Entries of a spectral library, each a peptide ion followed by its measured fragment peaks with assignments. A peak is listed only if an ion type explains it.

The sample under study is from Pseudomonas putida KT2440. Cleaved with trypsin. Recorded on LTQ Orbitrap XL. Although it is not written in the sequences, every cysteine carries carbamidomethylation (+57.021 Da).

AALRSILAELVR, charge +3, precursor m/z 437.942
102.055   171 = immonium E
115.087   231 = a2
175.119   307 = y1
274.187   189 = y2
387.267   350 = y3
516.314   473 = y4
584.388   146 = a6
585.371   379 = y10^2
587.349   1000 = y5
612.384   657 = b6
620.886   232 = y11^2
700.438   90 = y6
725.457   179 = b7
796.507   47 = b8
Confidence: 99%